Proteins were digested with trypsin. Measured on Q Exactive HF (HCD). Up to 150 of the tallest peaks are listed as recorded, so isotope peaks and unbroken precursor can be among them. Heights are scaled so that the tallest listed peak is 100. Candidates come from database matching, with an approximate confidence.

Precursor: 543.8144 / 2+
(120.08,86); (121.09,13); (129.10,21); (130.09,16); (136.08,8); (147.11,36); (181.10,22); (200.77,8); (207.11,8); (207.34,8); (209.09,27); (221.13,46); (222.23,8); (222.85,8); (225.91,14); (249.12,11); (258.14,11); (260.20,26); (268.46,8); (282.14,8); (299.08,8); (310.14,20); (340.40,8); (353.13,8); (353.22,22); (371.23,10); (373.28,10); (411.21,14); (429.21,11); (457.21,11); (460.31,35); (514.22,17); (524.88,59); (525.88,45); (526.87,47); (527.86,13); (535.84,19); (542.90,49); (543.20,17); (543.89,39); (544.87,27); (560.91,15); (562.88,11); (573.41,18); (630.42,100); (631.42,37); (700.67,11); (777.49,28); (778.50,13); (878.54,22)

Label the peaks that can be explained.
630.42 = y(6)+; 120.08 = imm(F); 221.13 = TF-CO internal; 631.42 = y(6)+ iso1; 147.11 = y(1)+; 460.31 = y(4)+; 777.49 = y(7)+; 209.09 = b(2)+; 260.20 = y(2)+; 181.10 = a(2)+; 878.54 = y(8)+; 129.10 = y(1)-H2O+; 310.14 = b(3)+; 514.22 = b(5)+; 130.09 = y(1)-NH3+; 778.50 = y(7)+ iso1; 121.09 = imm(F) iso1; 249.12 = TF internal; 457.21 = b(4)+; 429.21 = a(4)+; 258.14 = GLS internal; 373.28 = y(3)+; 371.23 = GLSL internal; 282.14 = a(3)+

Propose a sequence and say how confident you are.
[-17.0265]-QPTFGLSLIK
P(correct): 99%

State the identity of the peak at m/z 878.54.
At m/z 878.54: y(8)+, corresponding to the last 8 residues (TFGLSLIK), charge 1+.

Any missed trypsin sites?
No, none.

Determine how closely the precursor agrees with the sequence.
The expected m/z is 543.8133, making the error +2.0 ppm.

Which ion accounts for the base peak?
The peak at m/z 630.42 is the ion y(6)+, which here means the last 6 residues (GLSLIK), charge 1+.